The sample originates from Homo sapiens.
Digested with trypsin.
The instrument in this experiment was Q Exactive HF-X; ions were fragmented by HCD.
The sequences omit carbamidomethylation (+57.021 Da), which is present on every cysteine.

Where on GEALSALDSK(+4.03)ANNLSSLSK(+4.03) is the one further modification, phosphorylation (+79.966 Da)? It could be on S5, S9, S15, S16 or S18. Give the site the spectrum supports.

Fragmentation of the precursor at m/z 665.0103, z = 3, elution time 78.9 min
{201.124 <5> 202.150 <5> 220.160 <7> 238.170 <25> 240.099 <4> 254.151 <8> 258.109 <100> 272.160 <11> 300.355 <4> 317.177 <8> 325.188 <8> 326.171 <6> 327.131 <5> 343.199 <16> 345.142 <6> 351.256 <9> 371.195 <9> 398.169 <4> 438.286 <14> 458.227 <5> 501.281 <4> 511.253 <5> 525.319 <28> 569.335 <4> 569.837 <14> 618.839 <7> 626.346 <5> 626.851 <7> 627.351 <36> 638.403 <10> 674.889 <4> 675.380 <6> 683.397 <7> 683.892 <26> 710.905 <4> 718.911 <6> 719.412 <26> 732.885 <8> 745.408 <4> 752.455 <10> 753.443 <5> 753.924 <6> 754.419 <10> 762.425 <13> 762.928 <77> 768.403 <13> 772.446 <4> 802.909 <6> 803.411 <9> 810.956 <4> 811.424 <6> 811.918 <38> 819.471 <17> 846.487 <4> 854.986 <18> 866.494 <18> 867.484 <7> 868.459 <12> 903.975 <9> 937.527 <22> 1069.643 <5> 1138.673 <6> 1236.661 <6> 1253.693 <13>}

Putting the modification on S9 matches y13(2+) at 732.885, y14(2+) at 768.403 and y11 at 1236.661; putting it on S5 does not. Placement on S9 fits y5 at 525.319, y8 at 866.494 and y9 at 937.527; placement on S15 does not. For y5 at 525.319, y8 at 866.494 and y9 at 937.527, S9 gives a match and placement on S16 gives none. Localized to S9: GEALSALDS(+79.97)K(+4.03)ANNLSSLSK(+4.03).

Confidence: very high, 99%
Annotation: 201.124 (int. LS) | 220.160 (y2-H2O) | 238.170 (y2) | 240.099 (b3-H2O) | 254.151 (int. ALS-H2O) | 258.109 (b3) | 272.160 (int. ALS) | 343.199 (a4) | 351.256 (y3) | 371.195 (b4) | 438.286 (y4) | 458.227 (b5) | 511.253 (b6-H2O) | 525.319 (y5) | 569.837 (y11-H3PO4(2+)) | 627.351 (y12-H3PO4(2+)) | 638.403 (y6) | 683.892 (y13-H3PO4(2+)) | 719.412 (y14-H3PO4(2+)) | 732.885 (y13(2+)) | 752.455 (y7) | 762.928 (y15-H3PO4(2+)) | 768.403 (y14(2+)) | 802.909 (y15-H2O(2+)) | 803.411 (y15-NH3(2+)) | 811.918 (y15(2+)) | 819.471 (y16-H3PO4(2+)) | 854.986 (y17-H3PO4(2+)) | 866.494 (y8) | 868.459 (y16(2+)) | 903.975 (y17(2+)) | 937.527 (y9) | 1069.643 (y10) | 1138.673 (y11-H3PO4) | 1236.661 (y11) | 1253.693 (y12-H3PO4)